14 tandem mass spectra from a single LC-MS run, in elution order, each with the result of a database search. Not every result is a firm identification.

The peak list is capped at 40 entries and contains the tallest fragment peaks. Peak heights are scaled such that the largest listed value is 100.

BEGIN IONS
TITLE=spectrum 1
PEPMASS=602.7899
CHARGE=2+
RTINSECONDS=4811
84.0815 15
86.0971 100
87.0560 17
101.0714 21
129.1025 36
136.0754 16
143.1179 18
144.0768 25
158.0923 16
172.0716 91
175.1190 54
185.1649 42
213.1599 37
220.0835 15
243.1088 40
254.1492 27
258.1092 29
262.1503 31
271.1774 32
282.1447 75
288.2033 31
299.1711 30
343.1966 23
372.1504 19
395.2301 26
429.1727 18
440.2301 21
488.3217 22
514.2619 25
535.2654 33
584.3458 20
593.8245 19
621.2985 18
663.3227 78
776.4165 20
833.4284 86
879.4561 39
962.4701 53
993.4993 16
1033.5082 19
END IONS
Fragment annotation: 86.0971 immonium L/I, 87.0560 a1, 101.0714 immonium Q, 144.0768 a2, 158.0923 y1-17, 172.0716 b2, 175.1190 y1, 243.1088 b3, 258.1092 int GAE, 262.1503 y2, 299.1711 int GIQ, 372.1504 b4, 429.1727 b5, 535.2654 y4, 663.3227 y5, 833.4284 y7, 962.4701 y8, 1033.5082 y9
Best match: (cam)-GGAEGIQC(cam)LSR (prob. 0.75); alternatively another sequence or form (prob. 0.25)
Measured neutral mass: 1203.565 Da

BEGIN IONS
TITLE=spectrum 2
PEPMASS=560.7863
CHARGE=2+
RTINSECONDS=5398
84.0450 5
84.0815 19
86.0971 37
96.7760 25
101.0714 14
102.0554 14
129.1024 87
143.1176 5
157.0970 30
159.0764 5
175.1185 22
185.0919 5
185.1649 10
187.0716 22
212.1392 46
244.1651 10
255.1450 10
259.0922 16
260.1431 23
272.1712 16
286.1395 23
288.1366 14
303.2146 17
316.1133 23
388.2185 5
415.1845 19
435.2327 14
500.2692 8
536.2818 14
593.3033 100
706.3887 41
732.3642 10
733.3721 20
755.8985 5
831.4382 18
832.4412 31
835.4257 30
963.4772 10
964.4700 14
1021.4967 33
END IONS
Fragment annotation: no ion series assigned
Best match: unassigned
Measured neutral mass: 1119.558 Da

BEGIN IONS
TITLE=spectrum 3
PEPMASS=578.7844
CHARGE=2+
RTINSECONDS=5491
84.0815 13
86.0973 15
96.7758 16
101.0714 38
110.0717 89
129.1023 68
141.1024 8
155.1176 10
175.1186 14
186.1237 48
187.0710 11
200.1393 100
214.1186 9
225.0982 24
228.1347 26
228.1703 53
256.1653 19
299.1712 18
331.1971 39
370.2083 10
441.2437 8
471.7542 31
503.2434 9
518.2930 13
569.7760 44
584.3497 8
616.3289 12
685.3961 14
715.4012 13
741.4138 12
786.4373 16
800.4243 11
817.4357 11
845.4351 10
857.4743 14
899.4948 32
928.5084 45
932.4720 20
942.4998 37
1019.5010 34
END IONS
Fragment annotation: 86.0973 immonium L/I, 110.0717 immonium H, 175.1186 y1, 225.0982 b2, 518.2930 y4, 569.7760 precursor-18(2+), 817.4357 y7, 932.4720 y8, 1019.5010 y9
Best match: HSDAIDE(me)LSR (prob. 0.65); alternatively another sequence or form (prob. 0.35)
Measured neutral mass: 1155.554 Da

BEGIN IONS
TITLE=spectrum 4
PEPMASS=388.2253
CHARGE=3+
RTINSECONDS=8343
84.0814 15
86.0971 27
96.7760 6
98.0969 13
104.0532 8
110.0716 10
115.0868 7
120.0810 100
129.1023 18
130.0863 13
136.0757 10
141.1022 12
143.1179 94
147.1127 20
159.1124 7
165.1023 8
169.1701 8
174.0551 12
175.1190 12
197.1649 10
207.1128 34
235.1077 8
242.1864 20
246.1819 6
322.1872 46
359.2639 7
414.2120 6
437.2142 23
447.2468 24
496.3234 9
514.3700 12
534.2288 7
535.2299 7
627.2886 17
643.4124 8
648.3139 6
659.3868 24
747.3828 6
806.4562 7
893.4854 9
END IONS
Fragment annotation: 84.0814 immonium K-17, 86.0971 immonium L/I, 110.0716 immonium H, 120.0810 immonium F, 129.1023 y1-18, 130.0863 y1-17, 136.0757 immonium Y, 143.1179 a1, 147.1127 y1, 207.1128 int SF-28, 235.1077 int SF, 242.1864 a2, 246.1819 y2, 359.2639 y3, 414.2120 int YHL, 447.2468 y7(2+), 496.3234 y4, 535.2299 int SFYH, 659.3868 y5, 806.4562 y6, 893.4854 y7
Best match: (cam)-LVSFYHLVK (prob. 0.70); alternatively another sequence or form (prob. 0.30)
Measured neutral mass: 1161.654 Da

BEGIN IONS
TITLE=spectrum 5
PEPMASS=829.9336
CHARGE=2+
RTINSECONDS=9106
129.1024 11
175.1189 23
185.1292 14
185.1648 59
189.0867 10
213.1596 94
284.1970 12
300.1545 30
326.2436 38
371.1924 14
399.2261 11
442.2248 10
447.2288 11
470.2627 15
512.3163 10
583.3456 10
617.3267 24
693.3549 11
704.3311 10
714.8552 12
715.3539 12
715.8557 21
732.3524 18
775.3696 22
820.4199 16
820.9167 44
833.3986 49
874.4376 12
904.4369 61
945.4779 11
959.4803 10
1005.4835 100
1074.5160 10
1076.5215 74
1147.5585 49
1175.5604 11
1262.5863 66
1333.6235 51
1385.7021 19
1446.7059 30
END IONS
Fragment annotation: 175.1189 y1, 185.1292 int LA, 185.1648 a2, 213.1596 b2, 284.1970 int VLA, 300.1545 int LAD, 326.2436 b3, 371.1924 int LADA, 399.2261 int VLAD, 583.3456 b6, 617.3267 y5, 714.8552 y14-18(2+), 715.3539 y14-18(2+) iso1, 715.8557 y14-18(2+) iso2, 732.3524 y6, 833.3986 y7, 904.4369 y8, 1005.4835 y9, 1076.5215 y10, 1147.5585 y11, 1262.5863 y12, 1333.6235 y13, 1446.7059 y14
Best match: LVLADAATATDGELE(me)R (prob. 0.45); alternatively LVLADAATATDGE(me)LER (prob. 0.45); alternatively another sequence or form (prob. 0.10)
Measured neutral mass: 1657.853 Da

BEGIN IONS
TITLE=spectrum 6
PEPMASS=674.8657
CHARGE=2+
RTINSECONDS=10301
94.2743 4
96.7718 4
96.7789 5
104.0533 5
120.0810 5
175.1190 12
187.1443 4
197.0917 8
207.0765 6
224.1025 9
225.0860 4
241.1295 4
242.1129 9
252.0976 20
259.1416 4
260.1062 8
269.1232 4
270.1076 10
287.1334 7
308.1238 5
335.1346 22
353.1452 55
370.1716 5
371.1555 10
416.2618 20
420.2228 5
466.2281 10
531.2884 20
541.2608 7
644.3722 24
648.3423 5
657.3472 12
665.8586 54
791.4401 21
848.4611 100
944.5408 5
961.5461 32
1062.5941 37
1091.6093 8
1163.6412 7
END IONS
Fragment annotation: 120.0810 immonium F, 175.1190 y1, 259.1416 a2, 269.1232 b2-18, 270.1076 b2-17, 287.1334 b2, 370.1716 b3-18, 371.1555 b3-17, 416.2618 y3, 531.2884 y4, 541.2608 b5-17, 644.3722 y5, 665.8586 precursor-18(2+), 791.4401 y6, 848.4611 y7, 961.5461 y8, 1062.5941 y9, 1163.6412 y10
Best match: (cam)-QTTLGFIDQLR (prob. 0.75); alternatively another sequence or form (prob. 0.25)
Measured neutral mass: 1347.717 Da

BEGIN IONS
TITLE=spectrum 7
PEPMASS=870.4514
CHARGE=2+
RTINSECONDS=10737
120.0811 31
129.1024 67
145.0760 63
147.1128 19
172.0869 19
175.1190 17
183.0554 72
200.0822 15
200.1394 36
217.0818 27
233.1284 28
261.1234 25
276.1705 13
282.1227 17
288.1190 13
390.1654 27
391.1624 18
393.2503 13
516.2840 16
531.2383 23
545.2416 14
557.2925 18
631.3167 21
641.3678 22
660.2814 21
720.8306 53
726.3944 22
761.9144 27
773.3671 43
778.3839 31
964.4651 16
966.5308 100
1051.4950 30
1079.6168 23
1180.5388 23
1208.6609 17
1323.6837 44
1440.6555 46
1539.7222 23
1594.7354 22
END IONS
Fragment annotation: 120.0811 immonium F, 129.1024 y1-18, 147.1128 y1, 217.0818 b2, 393.2503 y3, 531.2383 b5, 641.3678 y5, 660.2814 b6, 761.9144 y13(2+), 773.3671 b7, 966.5308 y8, 1079.6168 y9, 1208.6609 y10
Best match: TDGKEELPLDFTFVK at M+1 (prob. 0.99)
Calculated monoisotopic mass: 1737.8825 Da; Measured neutral mass: 1738.888 Da (M+1 peak)

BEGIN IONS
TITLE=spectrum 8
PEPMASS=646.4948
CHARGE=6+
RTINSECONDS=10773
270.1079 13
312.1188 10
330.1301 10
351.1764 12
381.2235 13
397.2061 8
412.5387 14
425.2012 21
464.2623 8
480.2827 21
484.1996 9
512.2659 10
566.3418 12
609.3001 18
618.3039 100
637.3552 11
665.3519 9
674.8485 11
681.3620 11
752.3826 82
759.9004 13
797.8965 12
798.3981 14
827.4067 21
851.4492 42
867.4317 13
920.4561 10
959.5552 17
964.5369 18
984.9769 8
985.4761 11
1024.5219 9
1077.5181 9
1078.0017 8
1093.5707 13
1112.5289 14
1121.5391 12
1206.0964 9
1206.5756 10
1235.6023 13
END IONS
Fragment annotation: 270.1079 int PDG, 351.1764 b3, 381.2235 y3, 464.2623 b4, 566.3418 y5, 827.4067 b7, 851.4492 y17-18(2+), 920.4561 b16(2+), 984.9769 b17(2+), 985.4761 b17(2+) iso1, 1024.5219 y10, 1077.5181 b19(2+), 1112.5289 b20-17(2+), 1121.5391 y11-18, 1206.0964 b22(2+)
Best match: VNHITFDLSEGNLHYVEGQSIGIIPDGTDANGKPHK at M+1 (prob. 0.80); alternatively VNHITFDLSEGNLHYVEGQSIGIIPDGTDAN(deam)GKPHK (prob. 0.10)
Measured neutral mass: 3872.925 Da (M+1 peak)

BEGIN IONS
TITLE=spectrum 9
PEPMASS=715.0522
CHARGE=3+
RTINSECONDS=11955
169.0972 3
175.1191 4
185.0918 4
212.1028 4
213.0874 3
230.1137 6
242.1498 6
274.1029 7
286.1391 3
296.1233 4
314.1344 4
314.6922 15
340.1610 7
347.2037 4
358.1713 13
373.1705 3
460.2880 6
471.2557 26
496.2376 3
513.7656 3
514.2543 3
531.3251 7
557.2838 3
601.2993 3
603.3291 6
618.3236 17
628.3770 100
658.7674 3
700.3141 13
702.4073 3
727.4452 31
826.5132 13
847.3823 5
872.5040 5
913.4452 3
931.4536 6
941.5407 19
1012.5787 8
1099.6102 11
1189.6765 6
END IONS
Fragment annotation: 169.0972 int PA, 175.1191 y1, 185.0918 int PD-28, 212.1028 b2-18, 213.0874 int PD, 230.1137 b2, 242.1498 int QI, 274.1029 int SAD, 286.1391 int ADV, 296.1233 int PDT-18, 314.1344 int PDT, 314.6922 y6(2+), 340.1610 b3-18, 347.2037 y3, 358.1713 b3, 373.1705 int SADV, 460.2880 y4, 471.2557 b4, 514.2543 int PDTLS, 531.3251 y5, 601.2993 b5-17, 618.3236 b5, 628.3770 y6, 727.4452 y7, 826.5132 y8, 913.4452 b8-18, 931.4536 b8, 941.5407 y9, 1012.5787 y10, 1099.6102 y11
Best match: (cam)-ATQIFPDTLSADVVPALTAR (prob. 0.75); alternatively another sequence or form (prob. 0.25)
Measured neutral mass: 2142.135 Da

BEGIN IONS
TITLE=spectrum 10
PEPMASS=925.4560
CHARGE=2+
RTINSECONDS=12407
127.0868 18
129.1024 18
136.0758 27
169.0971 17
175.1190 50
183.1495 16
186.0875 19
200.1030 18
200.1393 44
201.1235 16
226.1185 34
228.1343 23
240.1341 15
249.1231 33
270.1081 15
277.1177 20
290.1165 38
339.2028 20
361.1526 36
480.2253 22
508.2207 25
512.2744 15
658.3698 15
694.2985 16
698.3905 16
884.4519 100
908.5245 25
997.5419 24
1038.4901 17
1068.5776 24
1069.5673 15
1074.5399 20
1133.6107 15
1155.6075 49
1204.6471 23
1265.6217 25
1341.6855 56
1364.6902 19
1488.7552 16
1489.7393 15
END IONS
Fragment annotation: 129.1024 y1-18, 136.0758 immonium Y, 226.1185 b3-64, 249.1231 int FT, 290.1165 b3, 339.2028 int LPQ, 361.1526 b4, 480.2253 a5, 508.2207 b5, 512.2744 y4, 694.2985 b6, 884.4519 y7, 997.5419 y8, 1068.5776 y9, 1155.6075 y10, 1341.6855 y11, 1488.7552 y12
Best match: AAM(ox)AFWSALPQFTYTK at M+1 (prob. 0.99)
Calculated monoisotopic mass: 1847.8916 Da; Measured neutral mass: 1848.897 Da (M+1 peak)

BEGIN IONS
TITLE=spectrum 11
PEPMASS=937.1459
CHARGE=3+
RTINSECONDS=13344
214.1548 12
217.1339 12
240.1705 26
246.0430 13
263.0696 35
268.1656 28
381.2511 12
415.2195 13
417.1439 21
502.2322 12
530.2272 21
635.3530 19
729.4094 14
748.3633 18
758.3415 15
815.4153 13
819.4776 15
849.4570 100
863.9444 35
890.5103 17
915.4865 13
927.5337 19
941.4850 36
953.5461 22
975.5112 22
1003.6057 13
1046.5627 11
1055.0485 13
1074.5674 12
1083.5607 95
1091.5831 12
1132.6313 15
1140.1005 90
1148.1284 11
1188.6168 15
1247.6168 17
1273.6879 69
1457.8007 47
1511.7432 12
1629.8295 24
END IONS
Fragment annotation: 748.3633 y7, 941.4850 y18(2+), 975.5112 y9, 1074.5674 y10, 1188.6168 y11, 1511.7432 y14
Best match: DMPGIIGQ(deam)LGSLLGEHNVNIASMQVGR at M+2 (prob. 0.50); alternatively DMPGIIGQLGSLLGEHNVNIASMQVGR at M+3 (prob. 0.05); alternatively another sequence or form (prob. 0.45)
Measured neutral mass: 2808.416 Da (M+2 peak)

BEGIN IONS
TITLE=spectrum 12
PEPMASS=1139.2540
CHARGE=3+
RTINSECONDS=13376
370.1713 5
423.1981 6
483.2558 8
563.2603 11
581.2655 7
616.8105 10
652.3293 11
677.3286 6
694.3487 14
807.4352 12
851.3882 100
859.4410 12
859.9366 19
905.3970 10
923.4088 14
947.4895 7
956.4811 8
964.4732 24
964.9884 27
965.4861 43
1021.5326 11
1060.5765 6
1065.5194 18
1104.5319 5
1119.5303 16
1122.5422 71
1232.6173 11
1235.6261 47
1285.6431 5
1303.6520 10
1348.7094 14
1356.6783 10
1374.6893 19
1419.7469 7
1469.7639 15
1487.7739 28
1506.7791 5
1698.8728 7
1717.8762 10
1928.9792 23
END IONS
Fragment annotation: no ion series assigned
Best match: no confident match
Measured neutral mass: 3414.740 Da

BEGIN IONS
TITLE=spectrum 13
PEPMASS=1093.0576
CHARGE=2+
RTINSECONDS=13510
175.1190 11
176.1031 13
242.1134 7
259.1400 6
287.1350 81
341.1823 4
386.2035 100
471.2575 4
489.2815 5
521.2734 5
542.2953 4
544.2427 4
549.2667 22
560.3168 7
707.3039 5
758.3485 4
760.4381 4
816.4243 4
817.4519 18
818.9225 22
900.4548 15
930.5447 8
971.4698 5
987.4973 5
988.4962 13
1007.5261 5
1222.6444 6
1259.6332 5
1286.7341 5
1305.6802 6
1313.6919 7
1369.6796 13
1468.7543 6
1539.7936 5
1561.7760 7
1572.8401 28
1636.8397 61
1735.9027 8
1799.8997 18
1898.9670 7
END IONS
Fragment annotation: 175.1190 y1, 471.2575 b4, 542.2953 b5, 1259.6332 y11
Best match: (cam)-LSNVAVDAVFDSVSIATTYR (prob. 0.35); alternatively another sequence or form (prob. 0.65)
Measured neutral mass: 2184.101 Da

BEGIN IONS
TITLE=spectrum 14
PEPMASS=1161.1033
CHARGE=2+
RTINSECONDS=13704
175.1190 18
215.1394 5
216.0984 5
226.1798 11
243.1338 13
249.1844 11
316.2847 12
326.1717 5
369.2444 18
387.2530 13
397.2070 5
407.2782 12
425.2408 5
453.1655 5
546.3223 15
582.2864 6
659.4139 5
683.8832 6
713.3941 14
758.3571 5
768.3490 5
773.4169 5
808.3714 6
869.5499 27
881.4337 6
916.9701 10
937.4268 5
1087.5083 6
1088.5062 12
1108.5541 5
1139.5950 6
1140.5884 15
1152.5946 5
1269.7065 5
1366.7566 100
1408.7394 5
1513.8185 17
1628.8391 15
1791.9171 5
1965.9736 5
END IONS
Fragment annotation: no ion series assigned
Best match: no reliable match
Measured neutral mass: 2320.192 Da

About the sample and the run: Digestion protease: trypsin. Instrument and fragmentation method: Q Exactive, HCD.